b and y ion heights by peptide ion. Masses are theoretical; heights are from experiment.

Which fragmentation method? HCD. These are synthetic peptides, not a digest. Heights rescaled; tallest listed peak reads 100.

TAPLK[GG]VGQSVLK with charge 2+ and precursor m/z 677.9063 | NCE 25
591.864,100 (y10++) | 730.446,6 (y7) | 631.377,5 (y6) | 1182.720,5 (y10) | 972.584,4 (y8) | 173.092,2 (b2) | 625.367,2 (b5) | 627.382,2 (y11++) |
724.435,2 (b6) | 147.113,1 (y1) | 260.197,1 (y2) | 1085.668,1 (y9)

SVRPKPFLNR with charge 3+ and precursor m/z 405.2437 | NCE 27
568.357,100 (b5) | 323.687,85 (y5++) | 549.314,85 (y4) | 402.246,75 (y3) | 646.367,60 (y5) | 343.209,30 (b3) | 333.208,25 (b6++) | 289.162,20 (y2) |
514.312,20 (y8++) | 175.119,10 (y1) | 187.108,10 (b2) | 406.742,10 (b7++) | 563.846,5 (y9++)

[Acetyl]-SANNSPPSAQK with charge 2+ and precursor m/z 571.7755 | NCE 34
627.346,100 (y6) | 714.378,31 (y7) | 530.293,26 (y5) | 147.113,9 (y1) | 346.208,8 (y3) | 516.205,8 (b5) | 828.421,8 (y8) | 275.171,6 (y2) |
315.130,6 (b3) | 429.173,6 (b4) | 433.241,6 (y4) | 314.177,3 (y6++) | 942.464,3 (y9) | 201.087,2 (b2) | 471.736,1 (y9++)

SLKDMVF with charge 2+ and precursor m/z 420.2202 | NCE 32
166.086,100 (y1) | 444.245,42 (b4) | 575.286,40 (b5) | 674.354,12 (b6) | 201.123,9 (b2) | 639.317,9 (y5) | 329.218,5 (b3) | 265.155,3 (y2)

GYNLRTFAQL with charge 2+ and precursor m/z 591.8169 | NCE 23
526.270,100 (b9++) | 923.473,88 (b8) | 132.102,67 (y1) | 1051.532,50 (b9) | 852.436,48 (b7) | 962.542,45 (y8) | 462.240,37 (b8++) | 260.160,30 (y2) |
331.198,26 (y3) | 335.135,25 (b3) | 604.320,23 (b5)

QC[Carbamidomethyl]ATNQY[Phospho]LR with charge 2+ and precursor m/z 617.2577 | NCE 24
945.419,100 (y7) | 874.382,97 (y6) | 773.334,95 (y5) | 531.233,56 (y3) | 659.291,55 (y4) | 289.096,43 (b2) | 473.213,38 (y7++) | 437.695,36 (y6++) |
175.119,27 (y1) | 288.203,27 (y2) | 553.228,19 (y8++) | 360.134,16 (b3) | 461.181,8 (b4) | 387.171,7 (y5++) | 1105.450,7 (y8) | 575.224,6 (b5) |
1059.396,1 (b8)

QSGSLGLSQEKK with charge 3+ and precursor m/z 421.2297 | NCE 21
395.227,100 (y7++) | 523.796,84 (y10++) | 451.769,56 (y8++) | 567.312,36 (y11++) | 619.341,36 (y5) | 495.285,20 (y9++) | 275.208,16 (y2) | 310.174,16 (y5++) |
366.716,12 (y6++) | 789.446,12 (y7) | 530.257,8 (b6) | 532.309,8 (y4)

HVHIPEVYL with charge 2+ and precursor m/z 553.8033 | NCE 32
487.278,100 (b4) | 357.190,85 (b6++) | 295.165,72 (y2) | 812.441,66 (b7) | 713.373,61 (b6) | 406.724,43 (b7++) | 374.194,30 (b3) | 132.102,20 (y1) |
237.135,13 (b2) | 292.669,9 (b5++) | 975.505,9 (b8) | 620.329,7 (y5) | 244.142,2 (b4++) | 394.234,1 (y3)